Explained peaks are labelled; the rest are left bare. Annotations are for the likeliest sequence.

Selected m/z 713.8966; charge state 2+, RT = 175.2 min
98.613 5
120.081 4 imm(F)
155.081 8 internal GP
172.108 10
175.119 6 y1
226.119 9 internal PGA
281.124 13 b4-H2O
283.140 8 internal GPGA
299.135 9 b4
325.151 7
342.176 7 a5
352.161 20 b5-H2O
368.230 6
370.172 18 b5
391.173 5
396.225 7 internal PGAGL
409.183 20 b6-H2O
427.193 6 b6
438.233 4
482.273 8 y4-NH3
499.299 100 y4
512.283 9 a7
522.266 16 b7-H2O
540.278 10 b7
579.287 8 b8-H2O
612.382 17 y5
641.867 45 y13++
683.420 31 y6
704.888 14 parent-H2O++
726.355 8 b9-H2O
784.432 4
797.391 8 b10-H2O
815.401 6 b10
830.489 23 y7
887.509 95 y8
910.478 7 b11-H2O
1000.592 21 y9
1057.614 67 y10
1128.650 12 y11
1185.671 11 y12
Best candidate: SGPGAGLGFAIPINR
How sure: 99%
PTMs: none; Chemical formula: C64H103N19O18; Calculated monoisotopic mass: 1425.7728 Da; Precursor error: +4.1 ppm; Share of listed intensity explained: 94%; Neutral mass: 1425.779 Da

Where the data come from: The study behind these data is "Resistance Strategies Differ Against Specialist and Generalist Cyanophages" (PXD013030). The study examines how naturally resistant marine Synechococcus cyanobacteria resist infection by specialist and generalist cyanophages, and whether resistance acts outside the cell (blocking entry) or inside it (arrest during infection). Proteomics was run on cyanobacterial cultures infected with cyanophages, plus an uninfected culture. Protein cleavage by trypsin. Which instrument and fragmentation? Q Exactive and HCD.